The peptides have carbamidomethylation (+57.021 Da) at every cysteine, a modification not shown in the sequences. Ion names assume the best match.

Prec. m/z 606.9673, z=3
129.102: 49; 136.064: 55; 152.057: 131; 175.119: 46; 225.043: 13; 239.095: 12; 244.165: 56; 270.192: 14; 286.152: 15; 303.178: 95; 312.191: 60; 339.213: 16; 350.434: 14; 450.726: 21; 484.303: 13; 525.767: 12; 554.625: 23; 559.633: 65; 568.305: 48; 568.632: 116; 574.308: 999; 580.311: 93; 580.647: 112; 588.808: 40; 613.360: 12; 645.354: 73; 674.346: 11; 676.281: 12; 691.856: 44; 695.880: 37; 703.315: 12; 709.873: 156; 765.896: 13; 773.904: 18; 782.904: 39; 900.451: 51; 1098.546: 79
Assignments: 175.119 [y1] | 303.178 [y2] | 674.346 [y5] | 900.451 [y7] | 450.726 [y7(2+)] | 1098.546 [y9] | 691.856 [y11(2+)] | 270.192 [b2] | 286.152 [y2-NH3] | 782.904 [y13-H3PO4(2+)] | 339.213 [b3-H3PO4] | 312.191 [b5-H3PO4(2+)] | 588.808 [b10-H3PO4(2+)] | 645.354 [b11-H3PO4(2+)] | 709.873 [b12-H3PO4(2+)] | 773.904 [b13-H3PO4(2+)] | 574.308 [precursor-H3PO4(3+)]
Best match: RLS[Phospho]QRPTPEELEQR
ID confidence: 99%
Modifications: phosphorylation on S3 | Molecular formula: C72H124N25O28P | Precursor error: +0.8 ppm | Share of listed intensity explained: 66% | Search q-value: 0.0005 | Organism: Homo sapiens

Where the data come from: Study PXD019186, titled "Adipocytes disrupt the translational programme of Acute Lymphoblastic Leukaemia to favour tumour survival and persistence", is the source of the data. Sampled organism(s): Homo sapiens. The study asks how bone marrow adipocytes change the signalling of acute lymphoblastic leukaemia cells. Nalm-6 cells were co-cultured with 3T3-L1 adipocytes or pre-adipocytes for 24 or 72 h, then profiled by label-free phosphoproteomics. There were two biological replicates per condition, each injected twice. Conditions of this sample: strain: Nalm-6; material: leukaemia cells isolated from co-culture; health: acute lymphoblastic leukaemia; medium: RPMI 1640 with 10% FBS; extract: phosphopeptides (TiO2 enrichment). enzyme=trypsin. Note that the instrument was Q Exactive.